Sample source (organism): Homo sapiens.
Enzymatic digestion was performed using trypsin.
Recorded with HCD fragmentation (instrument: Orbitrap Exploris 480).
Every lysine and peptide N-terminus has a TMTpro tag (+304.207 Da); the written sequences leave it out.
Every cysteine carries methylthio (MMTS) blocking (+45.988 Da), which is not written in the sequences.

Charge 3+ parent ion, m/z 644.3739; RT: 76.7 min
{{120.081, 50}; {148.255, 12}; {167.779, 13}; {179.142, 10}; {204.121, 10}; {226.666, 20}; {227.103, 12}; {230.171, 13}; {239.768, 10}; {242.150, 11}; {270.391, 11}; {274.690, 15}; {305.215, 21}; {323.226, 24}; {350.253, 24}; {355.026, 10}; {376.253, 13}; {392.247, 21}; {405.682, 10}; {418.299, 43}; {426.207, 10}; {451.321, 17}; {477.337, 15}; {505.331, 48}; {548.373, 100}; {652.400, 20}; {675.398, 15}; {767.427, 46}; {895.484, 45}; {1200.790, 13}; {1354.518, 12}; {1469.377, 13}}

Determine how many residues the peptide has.
11 residues.

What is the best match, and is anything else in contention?
SIFDQLFDIPK
Match probability: 0.99
Runners-up: none close

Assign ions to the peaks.
451.32: y1, 548.37: y2, 274.69: y2²⁺, 392.25: b1, 505.33: b2, 652.40: b3, 767.43: b4, 895.48: b5, 477.34: a2, 242.15: QL internal, 120.08: imm(F), 305.22: cleaved tag

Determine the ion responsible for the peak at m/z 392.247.
It is b1 at m/z 392.247: the first residue (S), charge 1+.

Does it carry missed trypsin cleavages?
None.